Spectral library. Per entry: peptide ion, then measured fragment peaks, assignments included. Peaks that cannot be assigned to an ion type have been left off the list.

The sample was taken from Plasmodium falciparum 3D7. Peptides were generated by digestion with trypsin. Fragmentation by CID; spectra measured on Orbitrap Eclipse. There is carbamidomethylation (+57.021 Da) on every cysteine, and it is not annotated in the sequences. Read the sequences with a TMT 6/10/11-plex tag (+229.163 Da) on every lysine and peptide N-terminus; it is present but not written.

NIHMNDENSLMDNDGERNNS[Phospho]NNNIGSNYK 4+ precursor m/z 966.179
376.2762 16 y1
477.7373 7 b6 2+
539.3395 15 y2
594.3559 8 b3
599.2804 10 b8 2+
633.7907 10 b9-H2O 2+
642.7964 9 b9 2+
653.3820 13 y3
690.3333 16 b10-H2O 2+
699.3390 9 b10 2+
740.4143 11 y4
764.8577 8 b11 2+
765.3589 8 b11 2+ 13C
779.4238 8 y5-H2O
780.4121 8 y5-NH3
797.4366 100 y5
822.3724 15 b12 2+
902.4184 6 y13 2+
910.5201 8 y6
946.7247 6 b22 3+
995.4574 11 y15 2+
1022.4288 34 b24 3+
1022.7631 69 b24 3+ 13C
1029.9402 6 b16 2+
1109.9935 8 y17 2+
1162.8191 6 b28 3+
1167.5033 10 y18 2+
1222.0349 8 b19 2+
1233.0238 11 y19 2+
Chance of being right: 99%

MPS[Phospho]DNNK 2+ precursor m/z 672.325
230.1700 23 intact tag
333.2156 14 a1
361.2107 51 b1
376.2757 5 y1
443.2346 3 y6-H3PO4 2+
490.3186 5 y2
527.2848 7 b3-H3PO4
587.3348 2 y3-NH3
604.3614 47 y3
642.3115 33 b4-H3PO4
663.3212 9 prec-H2O 2+
663.8121 11 prec-NH3 2+
719.3881 9 y4
740.2885 9 b4
756.3611 3 b5-H3PO4
788.4096 3 y5-H3PO4
870.3975 2 b6-H3PO4
885.4617 100 y6-H3PO4
968.3751 1 b6
983.4382 16 y6
Chance of being right: 99%

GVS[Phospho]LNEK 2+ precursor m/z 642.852
230.1701 54 intact tag
259.1967 5 a1
287.1917 27 b1
358.2653 30 a2
376.2758 85 y1
386.2601 42 b2
455.2818 59 b3-H3PO4
487.3081 6 y2-H2O
505.3186 27 y2
553.2589 7 b3
568.3657 29 b4-H3PO4
602.3343 5 y3-NH3
619.3614 44 y3
633.8466 42 prec-H2O 2+
634.3390 18 prec-NH3 2+
682.4086 27 b5-H3PO4
732.4453 70 y4
780.3848 6 b5
801.4665 100 y5-H3PO4
811.4508 77 b6-H3PO4
899.4426 8 y5
900.5346 26 y6-H3PO4
909.4279 17 b6
Chance of being right: 99%